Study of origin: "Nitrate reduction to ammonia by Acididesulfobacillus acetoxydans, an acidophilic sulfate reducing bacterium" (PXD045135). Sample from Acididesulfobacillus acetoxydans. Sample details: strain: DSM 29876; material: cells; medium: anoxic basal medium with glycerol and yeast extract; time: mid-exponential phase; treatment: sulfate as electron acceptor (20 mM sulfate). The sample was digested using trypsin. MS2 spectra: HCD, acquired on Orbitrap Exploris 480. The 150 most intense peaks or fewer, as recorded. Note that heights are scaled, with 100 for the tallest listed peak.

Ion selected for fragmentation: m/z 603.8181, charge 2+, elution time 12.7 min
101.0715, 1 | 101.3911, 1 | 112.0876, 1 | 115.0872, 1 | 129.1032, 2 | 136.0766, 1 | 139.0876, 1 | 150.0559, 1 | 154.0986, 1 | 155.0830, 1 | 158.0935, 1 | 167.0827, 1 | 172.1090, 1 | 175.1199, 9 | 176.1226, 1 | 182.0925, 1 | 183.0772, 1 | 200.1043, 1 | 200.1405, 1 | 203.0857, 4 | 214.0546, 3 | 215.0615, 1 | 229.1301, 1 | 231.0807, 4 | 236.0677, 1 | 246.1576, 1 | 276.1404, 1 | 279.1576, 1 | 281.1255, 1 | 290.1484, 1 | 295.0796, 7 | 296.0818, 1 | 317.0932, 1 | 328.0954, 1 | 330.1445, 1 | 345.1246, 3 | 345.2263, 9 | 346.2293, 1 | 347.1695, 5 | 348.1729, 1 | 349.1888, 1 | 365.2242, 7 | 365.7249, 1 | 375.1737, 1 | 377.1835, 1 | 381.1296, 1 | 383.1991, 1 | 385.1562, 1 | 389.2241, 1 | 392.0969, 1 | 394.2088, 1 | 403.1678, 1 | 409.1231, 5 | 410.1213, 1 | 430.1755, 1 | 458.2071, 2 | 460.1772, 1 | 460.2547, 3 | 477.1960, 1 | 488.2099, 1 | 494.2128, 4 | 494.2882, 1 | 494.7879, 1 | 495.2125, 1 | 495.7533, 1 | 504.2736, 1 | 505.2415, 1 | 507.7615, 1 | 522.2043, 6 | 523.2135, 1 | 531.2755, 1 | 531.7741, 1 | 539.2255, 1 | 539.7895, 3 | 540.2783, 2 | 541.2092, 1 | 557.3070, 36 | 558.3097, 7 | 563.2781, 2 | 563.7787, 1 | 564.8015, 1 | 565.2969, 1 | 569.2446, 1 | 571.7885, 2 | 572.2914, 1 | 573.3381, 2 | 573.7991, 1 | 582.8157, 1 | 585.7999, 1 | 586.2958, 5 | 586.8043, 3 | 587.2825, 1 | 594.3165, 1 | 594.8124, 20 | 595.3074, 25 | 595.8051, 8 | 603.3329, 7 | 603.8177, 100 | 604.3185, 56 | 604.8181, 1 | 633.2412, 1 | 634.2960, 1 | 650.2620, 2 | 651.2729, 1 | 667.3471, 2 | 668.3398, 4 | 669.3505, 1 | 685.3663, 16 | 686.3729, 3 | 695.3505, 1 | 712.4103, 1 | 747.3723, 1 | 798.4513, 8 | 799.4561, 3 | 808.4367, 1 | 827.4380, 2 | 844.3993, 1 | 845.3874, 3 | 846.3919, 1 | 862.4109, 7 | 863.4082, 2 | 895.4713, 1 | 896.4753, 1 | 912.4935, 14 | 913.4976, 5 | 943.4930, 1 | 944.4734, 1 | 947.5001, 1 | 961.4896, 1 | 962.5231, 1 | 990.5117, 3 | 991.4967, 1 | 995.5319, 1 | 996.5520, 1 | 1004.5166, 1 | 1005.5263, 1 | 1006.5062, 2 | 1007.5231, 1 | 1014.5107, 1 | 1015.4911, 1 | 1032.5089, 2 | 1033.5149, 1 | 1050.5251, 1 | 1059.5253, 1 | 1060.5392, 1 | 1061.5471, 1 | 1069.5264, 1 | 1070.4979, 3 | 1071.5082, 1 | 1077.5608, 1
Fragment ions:
mz,ion
175.12,y1
246.16,y2
345.23,y3
460.25,y4
573.34,y5
365.22,y6²⁺
504.27,y8²⁺
539.79,y9²⁺
200.10,b2
634.30,b5
862.41,b7
1032.51,b9
158.09,y1-NH3
229.13,y2-NH3
712.41,y6-NH3
827.44,y7-NH3
990.51,y8-NH3
495.75,y8-NH3²⁺
1061.55,y9-NH3
531.28,y9-NH3²⁺
182.09,b2-H2O
183.08,b2-NH3
844.40,b7-H2O
845.39,b7-NH3
1014.51,b9-H2O
1015.49,b9-NH3
507.76,b9-H2O²⁺
101.07,a1
172.11,a2
1004.52,a9
594.81,p-H2O²⁺
595.31,p-NH3²⁺
603.82,p²⁺
112.09,immonium R-NH3
136.08,immonium Y
176.12,y1 13C
346.23,y3 13C
365.72,y6²⁺ 13C
531.77,y9-NH3²⁺ 13C
595.81,p-NH3²⁺ 13C
604.32,p²⁺ 13C
604.82,p²⁺ 13C2
846.39,b7-NH3 13C
863.41,b7 13C
1033.51,b9 13C
What it could be:
1. QAYDRLDVAR, 99%
Modifications: none
Molecular formula: C51H83N17O17
Monoisotopic mass: 1205.6153 Da
Error: +5.3 ppm
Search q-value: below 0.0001
Protein: Exonuclease SbcCD, C subunit (DEACI_0471, A0A8S0X548)
Precursor neutral mass: 1205.622 Da
Residues whose order the peaks leave open: Y3-D4